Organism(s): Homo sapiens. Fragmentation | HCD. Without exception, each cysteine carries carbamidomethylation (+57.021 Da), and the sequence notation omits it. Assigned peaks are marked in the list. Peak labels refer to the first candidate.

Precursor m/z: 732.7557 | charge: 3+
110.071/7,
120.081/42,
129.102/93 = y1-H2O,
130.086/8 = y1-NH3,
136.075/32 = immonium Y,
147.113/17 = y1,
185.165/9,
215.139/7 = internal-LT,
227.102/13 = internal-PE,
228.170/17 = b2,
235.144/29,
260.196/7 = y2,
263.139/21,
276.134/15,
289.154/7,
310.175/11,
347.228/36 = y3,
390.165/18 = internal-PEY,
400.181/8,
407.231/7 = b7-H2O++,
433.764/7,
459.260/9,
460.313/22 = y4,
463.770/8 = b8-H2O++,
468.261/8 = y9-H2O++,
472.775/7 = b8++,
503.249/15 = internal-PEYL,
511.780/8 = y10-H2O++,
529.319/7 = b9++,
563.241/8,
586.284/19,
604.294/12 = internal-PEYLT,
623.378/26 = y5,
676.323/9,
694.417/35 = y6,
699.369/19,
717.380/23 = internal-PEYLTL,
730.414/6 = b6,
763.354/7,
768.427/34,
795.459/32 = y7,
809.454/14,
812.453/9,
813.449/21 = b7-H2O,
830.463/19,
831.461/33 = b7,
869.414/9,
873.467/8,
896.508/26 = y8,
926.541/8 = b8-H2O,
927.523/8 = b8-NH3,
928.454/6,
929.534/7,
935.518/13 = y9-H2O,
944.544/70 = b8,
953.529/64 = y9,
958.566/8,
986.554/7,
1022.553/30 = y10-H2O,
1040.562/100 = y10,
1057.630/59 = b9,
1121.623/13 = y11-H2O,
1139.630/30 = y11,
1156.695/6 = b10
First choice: VKPEYLTLLVSGTTAYISLK
Reliability: secure
Modified residues: none
Molecular formula: C103H170N22O30
Monoisotopic mass: 2195.2453 Da
Intensity explained: 73%
Cleavages seen: 15 of 19